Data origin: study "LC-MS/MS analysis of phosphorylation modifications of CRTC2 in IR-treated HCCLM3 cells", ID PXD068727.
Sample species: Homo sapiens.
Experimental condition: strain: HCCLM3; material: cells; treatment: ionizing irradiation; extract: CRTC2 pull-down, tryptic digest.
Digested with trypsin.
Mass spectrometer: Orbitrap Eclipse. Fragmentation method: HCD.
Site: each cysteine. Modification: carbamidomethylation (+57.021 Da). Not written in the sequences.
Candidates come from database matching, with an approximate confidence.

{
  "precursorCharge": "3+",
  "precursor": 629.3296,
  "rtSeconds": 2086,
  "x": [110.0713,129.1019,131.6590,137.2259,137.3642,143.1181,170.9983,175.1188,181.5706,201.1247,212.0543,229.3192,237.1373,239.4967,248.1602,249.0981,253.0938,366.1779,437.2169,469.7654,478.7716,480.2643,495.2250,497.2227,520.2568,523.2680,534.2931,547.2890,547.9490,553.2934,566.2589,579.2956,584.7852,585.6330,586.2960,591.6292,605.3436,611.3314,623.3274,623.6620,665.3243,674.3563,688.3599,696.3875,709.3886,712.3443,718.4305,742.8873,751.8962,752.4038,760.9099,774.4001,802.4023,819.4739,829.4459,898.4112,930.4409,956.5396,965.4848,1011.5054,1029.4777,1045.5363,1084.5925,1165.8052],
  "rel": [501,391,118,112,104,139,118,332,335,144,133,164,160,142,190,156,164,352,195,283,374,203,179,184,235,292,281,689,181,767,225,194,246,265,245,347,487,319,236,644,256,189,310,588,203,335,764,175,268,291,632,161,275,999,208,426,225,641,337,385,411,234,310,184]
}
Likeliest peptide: LDHEAVHQHTLTVMVR
Confidence: 0.99
Competing matches: nothing close
Mods: none; Error: +2.2 ppm; Backbone bonds with an ion: 11 of 15; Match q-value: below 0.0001; From protein: Protocadherin Fat 1 (FAT1, Q14517); Protein positions: 1520-1535; Residues the ladder does not order: L1-D2, T12-V15
Assigned peaks: 110.0713 (imm. H), 175.1188 (y1), 201.1247 (a2), 237.1373 (VH internal), 253.0938 (DH internal), 366.1779 (b3), 437.2169 (HEAV internal), 469.7654 (y8-H2O²⁺), 478.7716 (y8²⁺), 495.2250 (b4), 534.2931 (y9-NH3²⁺), 553.2934 (y14³⁺), 566.2589 (b5), 584.7852 (b10²⁺), 605.3436 (y5), 611.3314 (y10²⁺), 623.3274 (precursor-H2O³⁺), 623.6620 (precursor-NH3³⁺), 665.3243 (b6), 696.3875 (y12²⁺), 718.4305 (y6), 751.8962 (y13-H2O²⁺), 752.4038 (y13-NH3²⁺), 760.9099 (y13²⁺), 819.4739 (y7), 829.4459 (y14²⁺), 930.4409 (b8), 956.5396 (y8), 1084.5925 (y9)